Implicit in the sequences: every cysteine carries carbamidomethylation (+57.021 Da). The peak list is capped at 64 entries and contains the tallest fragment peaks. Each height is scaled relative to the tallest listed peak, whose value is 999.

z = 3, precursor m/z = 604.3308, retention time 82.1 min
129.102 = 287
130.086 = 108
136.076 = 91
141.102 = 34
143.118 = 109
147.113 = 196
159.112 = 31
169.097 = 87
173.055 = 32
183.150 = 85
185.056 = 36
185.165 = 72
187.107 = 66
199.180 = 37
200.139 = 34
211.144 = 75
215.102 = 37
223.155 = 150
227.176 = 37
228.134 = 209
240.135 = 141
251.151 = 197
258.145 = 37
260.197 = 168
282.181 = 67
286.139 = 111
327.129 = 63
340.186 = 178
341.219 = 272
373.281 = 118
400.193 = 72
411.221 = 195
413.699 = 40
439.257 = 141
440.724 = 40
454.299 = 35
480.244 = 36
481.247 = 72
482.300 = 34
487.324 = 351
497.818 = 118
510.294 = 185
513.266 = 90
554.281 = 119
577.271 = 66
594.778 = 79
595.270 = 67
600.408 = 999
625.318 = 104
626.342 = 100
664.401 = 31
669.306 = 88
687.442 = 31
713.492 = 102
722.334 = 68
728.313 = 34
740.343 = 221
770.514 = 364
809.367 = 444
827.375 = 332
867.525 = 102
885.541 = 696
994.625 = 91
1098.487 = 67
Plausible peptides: {"APIEVDDSVDGIINLLK": "99%"}
Modifications: none
Formula: C80H135N19O28
Theoretical neutral mass: 1809.9724 Da
Mass error: -1.0 ppm
Share of listed intensity explained: 79%
Source protein: C-factor (PSYICH_LOCUS8435, A0A9P0CYM2)
Taxon: Psylliodes chrysocephalus
Measured neutral mass: 1809.971 Da
Fragment assignments:
m/z 129.102: y1-H2O
m/z 130.086: y1-NH3
m/z 141.102: a2
m/z 147.113: y1
m/z 159.112: int(SV-CO)
m/z 169.097: b2
m/z 173.055: int(DG)
m/z 183.150: int(PI-CO)
m/z 187.107: int(SV)
m/z 199.180: int(II-CO)
m/z 200.139: int(IN-CO)
m/z 211.144: int(PI)
m/z 215.102: int(VD)
m/z 227.176: int(II)
m/z 228.134: int(IN)
m/z 260.197: y2
m/z 282.181: b3
m/z 286.139: int(DGI)
m/z 340.186: int(PIE)
m/z 341.219: int(IIN)
m/z 373.281: y3
m/z 411.221: b4
m/z 439.257: int(PIEV)
m/z 454.299: int(IINL)
m/z 482.300: a5
m/z 487.324: y4
m/z 510.294: b5
m/z 554.281: int(PIEVD)
m/z 600.408: y5
m/z 625.318: b6
m/z 669.306: int(PIEVDD)
m/z 713.492: y6
m/z 722.334: b7-H2O
m/z 740.343: b7
m/z 770.514: y7
m/z 809.367: b8-H2O
m/z 827.375: b8
m/z 867.525: y8-H2O
m/z 885.541: y8
m/z 1098.487: b11

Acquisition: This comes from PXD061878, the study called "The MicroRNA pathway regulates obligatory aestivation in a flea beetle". The sample was obtained from Psylliodes chrysocephalus. The sample: material: whole body, adult females (pool of 4). The proteins had been digested by trypsin. Recorded with HCD fragmentation (instrument: Q Exactive).